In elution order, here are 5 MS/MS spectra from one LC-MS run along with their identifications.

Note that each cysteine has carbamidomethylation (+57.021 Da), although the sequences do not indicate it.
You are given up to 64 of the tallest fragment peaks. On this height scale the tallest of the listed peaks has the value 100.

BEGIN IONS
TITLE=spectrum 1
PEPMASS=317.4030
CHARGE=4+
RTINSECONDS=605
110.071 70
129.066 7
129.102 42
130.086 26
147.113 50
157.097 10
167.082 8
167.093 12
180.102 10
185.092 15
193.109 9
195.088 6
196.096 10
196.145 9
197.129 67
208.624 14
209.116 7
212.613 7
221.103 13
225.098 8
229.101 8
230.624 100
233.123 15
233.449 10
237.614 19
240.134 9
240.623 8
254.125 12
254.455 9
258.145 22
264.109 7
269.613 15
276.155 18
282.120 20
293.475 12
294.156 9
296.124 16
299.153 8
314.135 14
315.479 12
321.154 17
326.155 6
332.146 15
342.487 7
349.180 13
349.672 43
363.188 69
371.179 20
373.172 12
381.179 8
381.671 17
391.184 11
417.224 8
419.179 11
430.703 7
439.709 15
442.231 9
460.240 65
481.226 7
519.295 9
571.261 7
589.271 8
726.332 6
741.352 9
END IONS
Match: QLM(+15.99)HSGHPSEK, probability 99%
Formula: C52H83N17O18S
Error: +0.5 ppm
Observed mass: 1265.583 Da
Fragment assignments: 147.113 (y1+); 276.155 (y2+); 363.188 (y3+); 460.240 (y4+); 230.624 (y4++); 299.153 (y5++); 741.352 (y7+); 371.179 (y7++); 439.709 (y8++); 293.475 (y8+++); 342.487 (y9+++); 129.102 (y1-H2O+); 130.086 (y1-NH3+); 258.145 (y2-H2O+); 442.231 (y4-H2O+); 430.703 (y8-H2O++); 157.097 (internal-PS-CO); 167.082 (internal-PS-H2O); 167.093 (internal-GH-CO); 185.092 (internal-PS); 195.088 (internal-GH); 225.098 (internal-HS); 264.109 (internal-HSG-H2O); 282.120 (internal-HSG); 296.124 (internal-PSE-H2O); 314.135 (internal-PSE); 419.179 (internal-HSGH); 110.071 (imm H)

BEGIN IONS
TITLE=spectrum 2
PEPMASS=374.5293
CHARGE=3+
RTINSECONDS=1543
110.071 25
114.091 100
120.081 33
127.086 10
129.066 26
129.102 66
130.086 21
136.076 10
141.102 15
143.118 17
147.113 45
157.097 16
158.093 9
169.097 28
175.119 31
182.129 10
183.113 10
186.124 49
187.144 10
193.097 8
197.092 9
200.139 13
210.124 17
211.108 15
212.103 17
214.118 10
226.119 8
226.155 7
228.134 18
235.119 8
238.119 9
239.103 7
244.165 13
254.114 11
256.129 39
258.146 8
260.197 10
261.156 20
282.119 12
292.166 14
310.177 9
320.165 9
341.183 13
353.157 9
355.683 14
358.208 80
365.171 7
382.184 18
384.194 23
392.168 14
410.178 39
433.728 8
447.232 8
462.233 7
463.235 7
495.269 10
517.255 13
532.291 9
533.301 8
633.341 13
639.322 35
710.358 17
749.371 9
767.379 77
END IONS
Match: (+42.01)-VNVGAGSHPNK, probability 99%
Formula: C47H76N16O16
Error: +3.2 ppm
Observed mass: 1120.566 Da
Fragment assignments: 147.113 (y1+); 261.156 (y2+); 358.208 (y3+); 495.269 (y4+); 639.322 (y6+); 320.165 (y6++); 710.358 (y7+); 355.683 (y7++); 767.379 (y8+); 384.194 (y8++); 433.728 (y9++); 256.129 (b2+); 129.102 (y1-H2O+); 130.086 (y1-NH3+); 341.183 (y3-NH3+); 749.371 (y8-H2O+); 238.119 (b2-H2O+); 239.103 (b2-NH3+); 114.091 (a1+); 228.134 (a2+); 129.066 (internal-GA); 157.097 (internal-VG); 186.124 (internal-NV-CO); 212.103 (internal-PN); 214.118 (internal-NV); 235.119 (internal-HP); 282.119 (internal-GSH); 353.157 (internal-AGSH); 110.071 (imm H)

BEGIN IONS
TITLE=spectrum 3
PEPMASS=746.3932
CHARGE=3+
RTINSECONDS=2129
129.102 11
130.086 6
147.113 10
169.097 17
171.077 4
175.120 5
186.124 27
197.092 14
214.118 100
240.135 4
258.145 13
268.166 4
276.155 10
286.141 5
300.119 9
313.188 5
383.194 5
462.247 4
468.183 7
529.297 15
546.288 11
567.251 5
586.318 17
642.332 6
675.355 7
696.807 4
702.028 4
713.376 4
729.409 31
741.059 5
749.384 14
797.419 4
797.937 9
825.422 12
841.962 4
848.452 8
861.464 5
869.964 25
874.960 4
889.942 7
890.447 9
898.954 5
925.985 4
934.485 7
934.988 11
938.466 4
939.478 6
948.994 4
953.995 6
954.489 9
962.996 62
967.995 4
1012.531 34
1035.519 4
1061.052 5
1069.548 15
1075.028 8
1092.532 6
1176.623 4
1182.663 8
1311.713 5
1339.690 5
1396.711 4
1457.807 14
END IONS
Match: VNVGEGSHPERVKVYGPGVEK, probability 99%
Formula: C98H157N29O31
Error: -1.0 ppm
Observed mass: 2236.158 Da
Fragment assignments: 147.113 (y1+); 276.155 (y2+); 529.297 (y5+); 586.318 (y6+); 749.384 (y7+); 848.452 (y8+); 1457.807 (y13+); 729.409 (y13++); 797.937 (y14++); 869.964 (y16++); 934.485 (y17++); 962.996 (y18++); 642.332 (y18+++); 1012.531 (y19++); 675.355 (y19+++); 1069.548 (y20++); 713.376 (y20+++); 214.118 (b2+); 313.188 (b3+); 129.102 (y1-H2O+); 130.086 (y1-NH3+); 258.145 (y2-H2O+); 953.995 (y18-H2O++); 954.489 (y18-NH3++); 197.092 (b2-NH3+); 186.124 (a2+); 286.141 (internal-VGE); 383.194 (internal-PGVE); 934.988 (y17++ 13C)

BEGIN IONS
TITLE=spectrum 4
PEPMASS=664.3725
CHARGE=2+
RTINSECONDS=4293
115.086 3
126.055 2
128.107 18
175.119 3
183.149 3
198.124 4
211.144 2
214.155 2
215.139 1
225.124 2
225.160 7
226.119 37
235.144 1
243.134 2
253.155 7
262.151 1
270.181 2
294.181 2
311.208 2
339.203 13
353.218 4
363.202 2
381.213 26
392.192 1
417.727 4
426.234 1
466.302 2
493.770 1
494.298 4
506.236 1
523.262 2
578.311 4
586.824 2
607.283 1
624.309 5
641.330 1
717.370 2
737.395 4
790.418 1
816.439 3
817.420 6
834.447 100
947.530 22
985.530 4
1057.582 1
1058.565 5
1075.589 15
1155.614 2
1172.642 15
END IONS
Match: (+42.01)-LPQLPITNFSR, probability 99%
Formula: C61H98N16O17
Error: +0.6 ppm
Observed mass: 1326.730 Da
Fragment assignments: 175.119 (y1+); 262.151 (y2+); 523.262 (y4+); 624.309 (y5+); 737.395 (y6+); 834.447 (y7+); 417.727 (y7++); 947.530 (y8+); 1075.589 (y9+); 1172.642 (y10+); 586.824 (y10++); 253.155 (b2+); 381.213 (b3+); 494.298 (b4+); 392.192 (y3-NH3+); 506.236 (y4-NH3+); 607.283 (y5-NH3+); 816.439 (y7-H2O+); 817.420 (y7-NH3+); 1057.582 (y9-H2O+); 1058.565 (y9-NH3+); 1155.614 (y10-NH3+); 578.311 (y10-NH3++); 235.144 (b2-H2O+); 363.202 (b3-H2O+); 128.107 (a1+); 225.160 (a2+); 353.218 (a3+); 466.302 (a4+); 183.149 (internal-LP-CO); 198.124 (internal-PQ-CO); 211.144 (internal-LP); 215.139 (internal-IT); 226.119 (internal-PQ); 339.203 (internal-PQL); 426.234 (internal-PITN)

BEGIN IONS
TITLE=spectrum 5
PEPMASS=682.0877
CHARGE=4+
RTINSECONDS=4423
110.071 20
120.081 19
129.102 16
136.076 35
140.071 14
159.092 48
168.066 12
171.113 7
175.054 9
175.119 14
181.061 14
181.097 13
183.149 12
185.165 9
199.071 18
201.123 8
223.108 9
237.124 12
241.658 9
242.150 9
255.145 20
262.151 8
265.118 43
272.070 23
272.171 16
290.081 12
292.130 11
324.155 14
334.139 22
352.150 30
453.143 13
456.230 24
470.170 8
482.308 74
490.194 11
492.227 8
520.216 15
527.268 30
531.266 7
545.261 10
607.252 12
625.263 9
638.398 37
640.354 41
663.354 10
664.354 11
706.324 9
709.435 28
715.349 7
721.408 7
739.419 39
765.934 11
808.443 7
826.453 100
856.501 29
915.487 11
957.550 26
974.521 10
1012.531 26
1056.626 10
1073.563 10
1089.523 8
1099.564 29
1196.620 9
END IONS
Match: (+42.01)-CSYQPTMEGVHTVHVTFAGVPIPR, probability 90%
Formula: C121H185N33O35S2
Error: +2.4 ppm
Observed mass: 2724.322 Da
Fragment assignments: 175.119 (y1+); 272.171 (y2+); 482.308 (y4+); 241.658 (y4++); 638.398 (y6+); 709.435 (y7+); 856.501 (y8+); 957.550 (y9+); 1056.626 (y10+); 765.934 (y14++); 290.081 (b2+); 453.143 (b3+); 255.145 (y2-NH3+); 272.070 (b2-H2O+); 175.054 (a1+); 110.071 (imm H); 120.081 (imm F); 136.076 (imm Y)

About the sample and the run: Organism: Homo sapiens. Sample details: clinical group: histologically normal; time: adult; material: prostate; extract: SDS-PAGE gel protein fractionation; method: gel fractionation, LTQ Orbitrap Elite; fraction: 04. The peptides come from proteins digested with trypsin. Ion dissociation was performed by HCD.